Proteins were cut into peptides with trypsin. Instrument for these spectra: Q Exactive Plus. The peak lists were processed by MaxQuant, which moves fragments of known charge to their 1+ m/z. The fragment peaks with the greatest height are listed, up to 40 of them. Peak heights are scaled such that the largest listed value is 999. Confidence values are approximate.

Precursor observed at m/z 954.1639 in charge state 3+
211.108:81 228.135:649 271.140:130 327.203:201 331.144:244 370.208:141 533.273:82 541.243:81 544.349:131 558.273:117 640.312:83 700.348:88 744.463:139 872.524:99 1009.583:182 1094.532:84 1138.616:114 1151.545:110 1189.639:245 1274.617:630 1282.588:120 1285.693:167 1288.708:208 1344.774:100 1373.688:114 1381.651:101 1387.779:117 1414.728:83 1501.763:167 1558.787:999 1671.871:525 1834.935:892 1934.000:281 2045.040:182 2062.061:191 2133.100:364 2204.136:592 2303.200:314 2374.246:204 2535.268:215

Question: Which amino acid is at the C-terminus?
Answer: Lysine (K)

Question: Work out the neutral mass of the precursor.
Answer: A neutral mass of 2859.470 Da follows from (m/z − 1.00728) × 3.

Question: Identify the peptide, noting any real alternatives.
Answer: LNVC(+57.02)AVAAQVYIGSEFEHQSIGNIIK
Est. probability: 99%

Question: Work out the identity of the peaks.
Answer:
mz,ion
211.108,b2-NH3
228.135,b2
271.140,int AAQ
327.203,b3
331.144,int VC(+57.02)A
370.208,int VAAQ
541.243,b5-NH3
544.349,y5
558.273,b5
640.312,b6-NH3
744.463,y7
872.524,y8
1009.583,y9
1138.616,y10
1285.693,y11
1414.728,y12
1501.763,y13
1558.787,y14
1671.871,y15
1834.935,y16
1934.000,y17
2045.040,y18-NH3
2062.061,y18
2133.100,y19
2204.136,y20
2303.200,y21
2374.246,y22

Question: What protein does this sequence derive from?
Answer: 3-hydroxy-5-phosphonooxypentane-2,4-dione thiolase (lsrF, A0A7H8UDP2), residues 133 to 158.

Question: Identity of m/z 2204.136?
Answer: The ion y20 accounts for m/z 2204.136: the last 20 residues (AAQVYIGSEFEHQSIGNIIK), charge 1+.

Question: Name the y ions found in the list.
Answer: y5, y7, y8, y9, y10, y11, y12, y13, y14, y15, y16, y17, y18, y19, y20, y21 and y22.

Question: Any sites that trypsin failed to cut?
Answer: Count: 0.